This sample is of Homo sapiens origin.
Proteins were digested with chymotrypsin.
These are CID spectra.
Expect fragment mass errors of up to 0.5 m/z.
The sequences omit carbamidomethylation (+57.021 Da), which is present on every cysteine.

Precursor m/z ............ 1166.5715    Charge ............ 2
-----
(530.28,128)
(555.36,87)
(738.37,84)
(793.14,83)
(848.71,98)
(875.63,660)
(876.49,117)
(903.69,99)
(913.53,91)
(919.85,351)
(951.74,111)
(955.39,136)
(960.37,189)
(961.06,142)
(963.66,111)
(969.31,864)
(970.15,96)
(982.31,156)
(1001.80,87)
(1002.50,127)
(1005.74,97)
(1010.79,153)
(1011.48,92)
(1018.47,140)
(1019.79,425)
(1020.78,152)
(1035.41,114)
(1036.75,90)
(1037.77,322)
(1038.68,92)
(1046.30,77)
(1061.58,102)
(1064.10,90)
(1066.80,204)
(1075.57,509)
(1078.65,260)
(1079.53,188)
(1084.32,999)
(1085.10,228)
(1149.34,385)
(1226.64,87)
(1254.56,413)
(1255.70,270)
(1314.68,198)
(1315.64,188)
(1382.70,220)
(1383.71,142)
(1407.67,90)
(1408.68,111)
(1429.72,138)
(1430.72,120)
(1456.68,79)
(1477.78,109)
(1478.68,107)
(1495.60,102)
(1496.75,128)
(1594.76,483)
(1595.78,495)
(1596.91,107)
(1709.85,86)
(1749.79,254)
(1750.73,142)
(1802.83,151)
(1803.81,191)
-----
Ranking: {"LQQCPFEDHVKLVNEVTEF": "confident"}
Formula: C104H158N26O33S
Calculated mass: 2331.1205 Da
Matched intensity: 50%
Backbone bonds with an ion: 11 of 18
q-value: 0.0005
Protein match: Albumin (ALB, P02768)
Protein positions: 55-73
Protein's organism: Homo sapiens
Precursor neutral mass: 2331.128 Da
Peak labels:
-----
(530.28,128) [b4]
(555.36,87) [?]
(738.37,84) [y6]
(793.14,83) [?]
(848.71,98) [?]
(875.63,660) [?]
(876.49,117) [?]
(903.69,99) [?]
(913.53,91) [?]
(919.85,351) [?]
(951.74,111) [?]
(955.39,136) [?]
(960.37,189) [?]
(961.06,142) [?]
(963.66,111) [?]
(969.31,864) [b16++]
(970.15,96) [?]
(982.31,156) [?]
(1001.80,87) [?]
(1002.50,127) [?]
(1005.74,97) [?]
(1010.79,153) [?]
(1011.48,92) [?]
(1018.47,140) [b8]
(1019.79,425) [b17++]
(1020.78,152) [?]
(1035.41,114) [?]
(1036.75,90) [?]
(1037.77,322) [?]
(1038.68,92) [?]
(1046.30,77) [y17++]
(1061.58,102) [y9-NH3]
(1064.10,90) [?]
(1066.80,204) [?]
(1075.57,509) [?]
(1078.65,260) [y9]
(1079.53,188) [y9 iso1]
(1084.32,999) [b18++]
(1085.10,228) [?]
(1149.34,385) [?]
(1226.64,87) [?]
(1254.56,413) [b10]
(1255.70,270) [b10 iso1]
(1314.68,198) [y11]
(1315.64,188) [y11 iso1]
(1382.70,220) [b11]
(1383.71,142) [b11 iso1]
(1407.67,90) [?]
(1408.68,111) [?]
(1429.72,138) [y12]
(1430.72,120) [y12 iso1]
(1456.68,79) [?]
(1477.78,109) [b12-H2O]
(1478.68,107) [?]
(1495.60,102) [b12]
(1496.75,128) [?]
(1594.76,483) [b13]
(1595.78,495) [b13 iso1]
(1596.91,107) [?]
(1709.85,86) [?]
(1749.79,254) [?]
(1750.73,142) [?]
(1802.83,151) [y15]
(1803.81,191) [y15 iso1]
-----